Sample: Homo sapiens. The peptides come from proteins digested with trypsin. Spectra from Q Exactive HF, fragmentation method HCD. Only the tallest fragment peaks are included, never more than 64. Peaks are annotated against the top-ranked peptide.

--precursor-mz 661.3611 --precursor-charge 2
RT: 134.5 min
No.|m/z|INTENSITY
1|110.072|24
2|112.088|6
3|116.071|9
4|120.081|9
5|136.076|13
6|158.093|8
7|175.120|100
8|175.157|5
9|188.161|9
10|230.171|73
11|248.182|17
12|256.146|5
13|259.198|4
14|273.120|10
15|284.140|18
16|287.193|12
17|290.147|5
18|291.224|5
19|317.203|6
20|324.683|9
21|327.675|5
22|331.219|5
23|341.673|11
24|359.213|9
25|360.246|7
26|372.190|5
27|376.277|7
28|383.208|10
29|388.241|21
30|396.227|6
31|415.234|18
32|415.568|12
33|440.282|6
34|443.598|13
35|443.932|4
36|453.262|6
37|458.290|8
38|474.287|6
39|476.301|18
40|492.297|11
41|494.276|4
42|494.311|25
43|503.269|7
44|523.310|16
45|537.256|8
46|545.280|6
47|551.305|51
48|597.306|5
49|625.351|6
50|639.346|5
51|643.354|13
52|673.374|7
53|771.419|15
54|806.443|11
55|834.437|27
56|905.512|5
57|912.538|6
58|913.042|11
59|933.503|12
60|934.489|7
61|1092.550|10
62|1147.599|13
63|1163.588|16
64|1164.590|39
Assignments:
175.120,y1
290.147,y2
771.419,y6
934.489,y7
287.193,b1
388.241,b2
551.305,b3
834.437,b5
933.503,b6
1147.599,b8
158.093,y1-NH3
273.120,y2-NH3
372.190,y3-NH3
259.198,a1
360.246,a2
523.310,a3
806.443,a5
905.512,a6
383.208,int PWV
597.306,int PWVVD
112.088,immonium R-NH3
136.076,immonium Y
230.171,whole tag
Interpretation: (tmt)-GTYPWVVDR
Reliability: confident
Modifications: a TMT 6/10/11-plex tag on the N-terminus
Bond coverage: 7 of 8
Protein: Transmembrane protein 104 (TMEM104, Q8NE00)
Position in protein: 389-397
Stretches of unproven order: P4-W5